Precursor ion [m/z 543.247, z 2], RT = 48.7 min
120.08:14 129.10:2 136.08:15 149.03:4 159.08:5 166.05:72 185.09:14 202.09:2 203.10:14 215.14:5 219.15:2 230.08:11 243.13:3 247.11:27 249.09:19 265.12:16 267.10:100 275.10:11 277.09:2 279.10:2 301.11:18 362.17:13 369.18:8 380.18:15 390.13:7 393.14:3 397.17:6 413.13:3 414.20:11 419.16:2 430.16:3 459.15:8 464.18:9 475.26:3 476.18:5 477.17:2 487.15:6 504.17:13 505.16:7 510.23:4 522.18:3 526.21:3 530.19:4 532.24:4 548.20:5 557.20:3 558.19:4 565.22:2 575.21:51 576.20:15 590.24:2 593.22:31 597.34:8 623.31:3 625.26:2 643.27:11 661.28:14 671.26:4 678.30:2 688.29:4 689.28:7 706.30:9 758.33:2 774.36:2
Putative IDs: {"EYDNAIITM[+15.9949]": "99%"}
Mods: oxidation on M9; Formula: C46H72N10O18S; Matched intensity: 69%; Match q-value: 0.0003; Protein match: Clathrin heavy chain 1 (CLTC, Q00610); Residues: 1370-1378; Taxon: Homo sapiens; Stretches of unproven order: E1-N4
Explained peaks: y2 (267.10) | y1 (166.05) | b5-H2O (575.21) | b5 (593.22) | y2-H2O (249.09) | int(DNA) (301.11) | a2 (265.12) | y3 (380.18) | imm(Y) (136.08) | y2-CH4SO (203.10) | y3-H2O (362.17) | b4-H2O (504.17) | int(DNAI) (414.20) | b2-H2O (275.10) | int(DN) (230.08) | b6 (706.30) | int(YDNA) (464.18) | b4-NH3 (505.16) | b6-NH3 (689.28) | b3-H2O (390.13) | int(IT) (215.14) | b6-H2O (688.29) | int(YDN) (393.14) | y4-H2O (475.26) | b4 (522.18) | a5 (565.22) | int(YD) (279.10)

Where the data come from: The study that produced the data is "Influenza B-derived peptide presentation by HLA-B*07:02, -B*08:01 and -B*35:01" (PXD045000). Material from Homo sapiens was analysed. The spectra come from peptides that were not subjected to protease digestion. For these measurements the instrument was Q Exactive.